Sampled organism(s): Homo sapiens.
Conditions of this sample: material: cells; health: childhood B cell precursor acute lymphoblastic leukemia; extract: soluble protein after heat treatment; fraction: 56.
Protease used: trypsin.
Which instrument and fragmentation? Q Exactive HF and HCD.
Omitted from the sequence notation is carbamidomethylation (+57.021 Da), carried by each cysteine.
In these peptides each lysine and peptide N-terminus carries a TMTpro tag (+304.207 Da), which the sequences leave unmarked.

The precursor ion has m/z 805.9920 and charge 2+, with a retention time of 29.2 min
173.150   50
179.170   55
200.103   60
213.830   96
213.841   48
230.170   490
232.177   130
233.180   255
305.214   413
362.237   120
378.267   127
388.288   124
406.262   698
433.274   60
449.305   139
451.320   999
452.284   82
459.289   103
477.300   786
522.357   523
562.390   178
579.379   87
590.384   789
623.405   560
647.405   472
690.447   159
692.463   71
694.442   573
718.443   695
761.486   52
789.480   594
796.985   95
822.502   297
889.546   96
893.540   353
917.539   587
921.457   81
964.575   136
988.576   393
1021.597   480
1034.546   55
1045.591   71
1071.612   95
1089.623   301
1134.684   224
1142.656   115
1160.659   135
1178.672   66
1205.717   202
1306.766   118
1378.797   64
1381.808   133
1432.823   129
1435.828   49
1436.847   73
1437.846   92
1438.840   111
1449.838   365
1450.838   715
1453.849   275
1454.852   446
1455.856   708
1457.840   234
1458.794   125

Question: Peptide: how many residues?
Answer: 11 residues.

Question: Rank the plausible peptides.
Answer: TALGAAQATAK [0.99]

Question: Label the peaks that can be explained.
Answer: internal-AQ at 200.103; whole tag at 305.214; a1 at 378.267; b1 at 406.262; a2 at 449.305; y1 at 451.320; b2-H2O at 459.289; b2 at 477.300; y2 at 522.357; a3 at 562.390; b3 at 590.384; y3 at 623.405; b4 at 647.405; a5 at 690.447; y4 at 694.442; b5 at 718.443; a6 at 761.486; b6 at 789.480; prec-H2O++ at 796.985; y5 at 822.502; a7 at 889.546; y6 at 893.540; b7 at 917.539; y7 at 964.575; b8 at 988.576; y8 at 1021.597; b9-H2O at 1071.612; b9 at 1089.623; y9 at 1134.684; b10-H2O at 1142.656; b10 at 1160.659; y10 at 1205.717

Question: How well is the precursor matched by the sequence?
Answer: Error +2.9 ppm vs. calculated m/z 805.9897.

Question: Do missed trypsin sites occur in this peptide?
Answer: Zero missed sites.